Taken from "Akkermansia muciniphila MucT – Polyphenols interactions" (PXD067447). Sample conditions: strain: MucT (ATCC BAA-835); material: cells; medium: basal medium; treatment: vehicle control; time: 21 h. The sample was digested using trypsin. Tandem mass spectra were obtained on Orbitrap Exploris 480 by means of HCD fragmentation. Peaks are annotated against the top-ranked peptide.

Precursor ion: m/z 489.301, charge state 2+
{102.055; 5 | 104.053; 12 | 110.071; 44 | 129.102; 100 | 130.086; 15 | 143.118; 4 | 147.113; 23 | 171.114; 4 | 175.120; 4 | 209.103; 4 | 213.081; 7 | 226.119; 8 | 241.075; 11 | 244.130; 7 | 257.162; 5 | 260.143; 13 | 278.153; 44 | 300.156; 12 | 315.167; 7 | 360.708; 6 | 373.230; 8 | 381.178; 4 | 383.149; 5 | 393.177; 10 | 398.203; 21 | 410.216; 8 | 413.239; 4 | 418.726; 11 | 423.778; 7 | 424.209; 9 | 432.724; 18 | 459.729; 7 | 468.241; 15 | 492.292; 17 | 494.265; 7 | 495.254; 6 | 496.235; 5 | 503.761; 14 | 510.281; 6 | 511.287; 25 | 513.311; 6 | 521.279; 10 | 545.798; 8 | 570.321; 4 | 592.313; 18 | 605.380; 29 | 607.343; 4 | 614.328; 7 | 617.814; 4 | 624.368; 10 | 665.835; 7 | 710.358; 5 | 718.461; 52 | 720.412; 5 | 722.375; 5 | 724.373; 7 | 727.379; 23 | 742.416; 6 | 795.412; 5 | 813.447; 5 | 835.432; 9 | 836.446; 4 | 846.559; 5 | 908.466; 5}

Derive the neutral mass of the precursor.
It is 976.587 Da, since (m/z − 1.00728) × 2 gives that value.

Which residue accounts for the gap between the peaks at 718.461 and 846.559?
The spacing of 128.098 matches lysine (K), whose residue mass is 128.095.

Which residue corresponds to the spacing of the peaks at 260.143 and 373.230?
The match is leucine or isoleucine (L/I): gap 113.087, residue mass 113.084.

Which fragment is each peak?
y1 (175.120); y4 (492.292); y5 (605.380); y6 (718.461); y7 (846.559); y7(2+) (423.778); b2 (260.143); b3 (373.230); imm. M (104.053)

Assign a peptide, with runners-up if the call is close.
MKLLGIFR
Assignment confidence: 99%

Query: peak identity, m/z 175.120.
The signal at m/z 175.120 is annotated y1: the last residue (R), charge 1+.